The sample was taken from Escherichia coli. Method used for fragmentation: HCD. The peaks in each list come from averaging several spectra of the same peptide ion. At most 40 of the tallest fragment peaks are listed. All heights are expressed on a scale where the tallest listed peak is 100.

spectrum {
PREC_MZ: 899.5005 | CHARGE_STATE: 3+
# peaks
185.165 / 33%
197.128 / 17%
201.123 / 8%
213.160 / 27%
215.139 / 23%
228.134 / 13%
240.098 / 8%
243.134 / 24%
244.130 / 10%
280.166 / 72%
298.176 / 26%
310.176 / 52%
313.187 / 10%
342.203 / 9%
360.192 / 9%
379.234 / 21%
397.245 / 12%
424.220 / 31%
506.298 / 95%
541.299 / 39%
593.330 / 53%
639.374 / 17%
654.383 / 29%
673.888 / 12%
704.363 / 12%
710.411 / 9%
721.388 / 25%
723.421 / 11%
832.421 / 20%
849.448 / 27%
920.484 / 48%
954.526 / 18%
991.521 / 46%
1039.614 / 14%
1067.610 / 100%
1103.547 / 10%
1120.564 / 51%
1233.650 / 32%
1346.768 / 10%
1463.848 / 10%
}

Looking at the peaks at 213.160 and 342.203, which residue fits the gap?
The step is 129.043; glutamate (E) has residue mass 129.043 and matches it.

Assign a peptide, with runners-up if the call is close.
- VIEQAIKDGIPLSVIEAAQQSPVYK: 0.99

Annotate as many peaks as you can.
y2 = 310.176 | y4 = 506.298 | y5 = 593.330 | y6 = 721.388 | y7 = 849.448 | y8 = 920.484 | y9 = 991.521 | y10 = 1120.564 | y11 = 1233.650 | b2 = 213.160 | b3 = 342.203 | b5 = 541.299 | b6 = 654.383 | b9 = 954.526 | b10 = 1067.610 | b12^2 = 639.374 | b14 = 1463.848 | y6-17 = 704.363 | y7-17 = 832.421 | y10-17 = 1103.547 | b13-18 = 1346.768 | b13-18^2 = 673.888 | b14-18^2 = 723.421 | a2 = 185.165 | a10 = 1039.614 | internal-PV = 197.128 | internal-LS = 201.123 | internal-IE-28 = 215.139 | internal-IE = 243.134 | internal-KD = 244.130 | internal-PLS-18 = 280.166 | internal-PLS = 298.176 | internal-QAI = 313.187 | internal-PVY = 360.192 | internal-PLSV = 397.245

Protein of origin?
Respiratory nitrate reductase 1 beta chain (narH, P11349), residues 308 to 332.